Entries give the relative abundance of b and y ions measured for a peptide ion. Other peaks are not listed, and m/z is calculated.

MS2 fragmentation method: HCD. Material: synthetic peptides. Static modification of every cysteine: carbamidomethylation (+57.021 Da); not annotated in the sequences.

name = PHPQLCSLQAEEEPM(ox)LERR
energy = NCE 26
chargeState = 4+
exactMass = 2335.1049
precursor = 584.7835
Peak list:
166.114 [9] y2^2+;
175.119 [17] y1;
235.119 [130] b2;
287.161 [24] b5^2+;
331.220 [45] y2;
367.176 [69] b6^2+;
402.192 [67] y9^3+;
409.221 [88] y6^2+;
410.692 [136] b7^2+;
425.871 [16] y10^3+;
460.230 [94] b4;
467.234 [63] b8^2+;
468.558 [40] y11^3+;
473.742 [68] y7^2+;
506.252 [59] y12^3+;
531.263 [166] b9^2+;
538.264 [164] y8^2+;
566.782 [59] b10^2+;
573.314 [169] b5;
588.607 [27] y14^3+;
602.785 [332] y9^2+;
631.303 [21] b11^2+;
638.304 [999] y10^2+;
701.338 [102] y17^3+;
702.333 [972] y11^2+;
733.345 [97] b6;
758.875 [129] y12^2+;
802.391 [352] y13^2+;
820.377 [289] b7;
882.406 [56] y14^2+;
933.461 [138] b8;
938.932 [9] b16^2+;
938.948 [9] y15^2+;
1061.520 [21] b9;
1132.557 [7] b10

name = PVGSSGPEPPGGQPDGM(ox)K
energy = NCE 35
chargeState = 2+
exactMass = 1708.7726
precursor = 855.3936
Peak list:
147.113 [65] y1;
197.128 [227] b2;
254.150 [301] b3;
341.182 [219] b4;
351.170 [177] y3;
500.232 [254] y10^2+;
563.249 [341] y5;
691.308 [75] y6;
711.331 [338] b8;
805.351 [90] y8;
808.384 [111] b9;
902.404 [162] y9;
999.456 [999] y10;
1147.538 [108] b13;
1225.552 [126] y12;
1282.573 [121] y13

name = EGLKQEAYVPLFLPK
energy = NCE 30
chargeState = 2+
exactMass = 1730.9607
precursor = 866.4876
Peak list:
147.113 [80] y1;
187.071 [67] b2;
244.166 [999] y2;
300.155 [39] b3;
357.250 [179] y3;
428.250 [53] b4;
460.230 [10] b8^2+;
504.318 [66] y4;
509.764 [50] b9^2+;
556.309 [175] b5;
558.290 [81] b10^2+;
614.832 [61] b11^2+;
617.402 [8] y5;
685.352 [92] b6;
688.366 [36] b12^2+;
714.455 [485] y6;
716.914 [181] y12^2+;
744.909 [9] b13^2+;
756.389 [88] b7;
801.966 [42] y14^2+;
813.523 [121] y7;
919.452 [87] b8;
976.587 [149] y8;
1018.520 [343] b9;
1047.624 [209] y9;
1176.666 [327] y10;
1228.657 [65] b11;
1304.725 [253] y11;
1375.726 [88] b12;
1432.820 [10] y12;
1488.810 [130] b13

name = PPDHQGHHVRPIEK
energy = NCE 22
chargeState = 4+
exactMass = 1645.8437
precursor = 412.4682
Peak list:
147.113 [47] y1;
224.103 [50] b4^2+;
288.132 [62] b5^2+;
316.643 [31] b6^2+;
387.860 [41] b10^3+;
400.891 [56] y10^3+;
439.764 [84] y7^2+;
446.578 [232] y11^3+;
447.199 [53] b4;
500.920 [351] b13^3+;
508.293 [78] y8^2+;
517.271 [999] y13^3+;
536.804 [125] y9^2+;
669.363 [71] y11^2+

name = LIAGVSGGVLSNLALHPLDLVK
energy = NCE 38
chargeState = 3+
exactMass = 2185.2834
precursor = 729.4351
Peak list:
147.113 [270] y1;
227.175 [880] b2;
246.181 [149] y2;
298.213 [127] b3;
355.234 [183] b4;
359.265 [159] y3;
411.248 [88] y7^2+;
454.302 [28] b5;
474.292 [130] y4;
503.308 [20] y9^2+;
559.850 [12] y10^2+;
587.376 [70] y5;
616.872 [27] y11^2+;
655.377 [21] b8;
660.388 [71] y12^2+;
684.429 [999] y6;
716.930 [77] y13^2+;
754.446 [18] b9;
821.488 [321] y7;
823.485 [65] y16^2+;
867.001 [46] y17^2+;
934.572 [166] y8;
1005.609 [288] y9;
1118.693 [101] y10;
1232.736 [114] y11;
1319.768 [276] y12;
1432.852 [191] y13;
1531.921 [18] y14;
1588.942 [16] y15;
1645.964 [19] y16;
1732.996 [12] y17

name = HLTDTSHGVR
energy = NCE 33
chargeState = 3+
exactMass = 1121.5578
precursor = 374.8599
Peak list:
175.119 [908] y1;
234.638 [570] y4^2+;
251.150 [539] b2;
331.209 [999] y3;
467.225 [288] b4;
468.268 [370] y4;
555.300 [258] y5;
656.347 [234] y6;
771.374 [209] y7

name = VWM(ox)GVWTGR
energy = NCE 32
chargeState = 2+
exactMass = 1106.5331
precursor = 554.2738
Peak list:
175.119 [81] y1;
232.140 [83] y2;
260.137 [7] y4^2+;
286.155 [307] b2;
333.188 [158] y3;
411.700 [46] y7^2+;
433.190 [64] b3;
490.212 [60] b4;
504.740 [164] y8^2+;
519.267 [411] y4;
589.280 [21] b5;
618.336 [93] y5;
675.357 [999] y6;
822.393 [772] y7;
1008.472 [51] y8

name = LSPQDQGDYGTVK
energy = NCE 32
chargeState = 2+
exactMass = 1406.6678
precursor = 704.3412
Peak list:
147.113 [77] y1;
201.123 [45] b2;
246.181 [52] y2;
347.229 [22] y3;
404.250 [58] y4;
426.235 [4] b4;
434.214 [2] y8^2+;
541.262 [3] b5;
555.757 [35] y10^2+;
567.314 [187] y5;
604.283 [999] y11^2+;
647.799 [51] y12^2+;
669.320 [3] b6;
682.341 [24] y6;
739.362 [128] y7;
841.369 [1] b8;
867.421 [81] y8;
982.448 [270] y9;
1061.453 [8] b10;
1110.506 [67] y10;
1207.559 [64] y11;
1294.591 [5] y12

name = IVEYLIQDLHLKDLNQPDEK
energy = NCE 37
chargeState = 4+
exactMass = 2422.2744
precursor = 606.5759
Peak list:
147.113 [155] y1;
213.160 [698] b2;
244.621 [7] y4^2+;
276.155 [563] y2;
342.202 [162] b3;
391.182 [105] y3;
446.233 [10] y11^3+;
488.235 [999] y4;
505.266 [75] b4;
543.775 [27] y9^2+;
600.317 [28] y10^2+;
602.651 [14] y15^3+;
616.294 [65] y5;
618.350 [15] b5;
668.846 [181] y11^2+;
725.388 [159] y12^2+;
730.337 [103] y6;
782.902 [148] y13^2+;
843.421 [132] y7;
846.931 [194] y14^2+;
903.473 [281] y15^2+;
958.448 [166] y8;
960.015 [127] y16^2+;
1041.547 [55] y17^2+;
1086.543 [208] y9;
1106.068 [14] y18^2+;
1199.627 [142] y10;
1336.686 [90] y11;
1449.770 [25] y12;
1564.797 [25] y13

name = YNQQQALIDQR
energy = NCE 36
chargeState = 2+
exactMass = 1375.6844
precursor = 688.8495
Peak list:
175.119 [131] y1;
278.114 [171] b2;
303.178 [999] y2;
406.172 [76] b3;
418.204 [176] y3;
531.289 [154] y4;
644.373 [210] y5;
715.410 [281] y6;
843.468 [251] y7;
971.527 [222] y8;
1099.585 [65] y9

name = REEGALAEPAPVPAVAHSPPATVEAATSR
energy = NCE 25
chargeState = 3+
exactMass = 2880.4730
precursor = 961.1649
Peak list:
175.119 [39] y1;
505.273 [30] y5;
550.291 [257] y11^2+;
561.283 [55] b11^2+;
610.817 [28] b12^2+;
659.344 [33] b13^2+;
662.336 [166] y13^2+;
697.855 [83] y14^2+;
727.373 [39] b7;
744.396 [78] b15^2+;
747.389 [29] y15^2+;
779.915 [96] b16^2+;
831.434 [270] y17^2+;
834.432 [94] y8;
848.444 [361] b17^2+;
856.416 [157] b8;
891.960 [999] b18^2+;
929.495 [116] y19^2+;
940.487 [92] b19^2+;
1002.521 [62] y10;
1013.539 [68] y21^2+;
1024.506 [121] b10;
1024.532 [121] b21^2+;
1099.574 [782] y11;
1186.606 [300] y12;
1220.627 [251] b12;
1323.665 [100] y13;
1394.702 [62] y14;
1487.785 [62] b15;
1558.822 [120] b16;
1782.913 [35] b18

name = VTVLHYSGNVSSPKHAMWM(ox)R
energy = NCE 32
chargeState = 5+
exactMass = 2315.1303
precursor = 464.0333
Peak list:
175.119 [315] y1;
201.123 [599] b2;
322.154 [35] y2;
358.177 [143] y8^3+;
387.188 [80] y9^3+;
416.199 [30] y10^3+;
424.189 [466] y6^2+;
486.251 [36] b9^2+;
488.236 [167] y7^2+;
508.234 [270] y3;
536.763 [972] y8^2+;
550.335 [34] b5;
580.279 [500] y9^2+;
623.795 [999] y10^2+;
635.295 [232] y16^3+;
639.274 [242] y4;
672.989 [32] y17^3+;
673.329 [259] y11^2+;
710.311 [446] y5;
730.350 [31] y12^2+;
758.861 [37] y13^2+;
802.377 [151] y14^2+;
847.370 [557] y6;
883.909 [170] y15^2+;
971.495 [120] b9;
975.465 [78] y7;
1072.518 [80] y8

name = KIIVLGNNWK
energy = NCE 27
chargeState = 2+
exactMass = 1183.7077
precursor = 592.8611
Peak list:
147.113 [49] y1;
242.186 [199] b2;
333.192 [49] y2;
355.270 [184] b3;
366.195 [2] y6^2+;
415.730 [4] y7^2+;
426.769 [4] b8^2+;
447.235 [38] y3;
454.339 [160] b4;
472.272 [12] y8^2+;
519.808 [5] b9^2+;
528.814 [6] y9^2+;
561.278 [45] y4;
567.423 [156] b5;
618.299 [496] y5;
624.444 [15] b6;
731.383 [505] y6;
738.487 [13] b7;
830.452 [545] y7;
852.530 [54] b8;
943.536 [999] y8;
1038.609 [35] b9;
1056.620 [321] y9